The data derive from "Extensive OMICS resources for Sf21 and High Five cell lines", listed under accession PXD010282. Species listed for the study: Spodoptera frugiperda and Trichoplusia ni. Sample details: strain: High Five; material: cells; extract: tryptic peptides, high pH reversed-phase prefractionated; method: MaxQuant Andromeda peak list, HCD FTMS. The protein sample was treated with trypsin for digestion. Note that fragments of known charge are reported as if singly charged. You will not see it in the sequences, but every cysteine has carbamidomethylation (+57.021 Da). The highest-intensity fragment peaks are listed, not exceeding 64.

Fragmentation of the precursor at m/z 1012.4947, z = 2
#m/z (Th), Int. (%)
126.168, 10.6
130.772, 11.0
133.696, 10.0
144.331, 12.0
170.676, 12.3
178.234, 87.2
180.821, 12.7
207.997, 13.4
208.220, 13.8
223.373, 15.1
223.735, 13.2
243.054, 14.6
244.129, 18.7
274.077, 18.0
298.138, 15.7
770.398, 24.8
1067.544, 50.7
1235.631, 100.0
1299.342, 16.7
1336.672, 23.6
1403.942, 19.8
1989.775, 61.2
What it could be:
1. TAAESEVTPAPEAPSAAEAPK (prob. 90%)
Molecular formula: C86H138N22O34 | Calculated monoisotopic mass: 2022.9746 Da | Error: +0.1 ppm | Matched intensity: 41% | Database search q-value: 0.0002 | Source protein: Claspin-like (LOC113498472, A0A7E5W171) | Taxon: Trichoplusia ni | Observed mass: 2022.975 Da
Labelled peaks: 770.398 is y8; 1067.544 is y11; 1235.631 is y13; 1336.672 is y14; 244.129 is b3; 298.138 is APE internal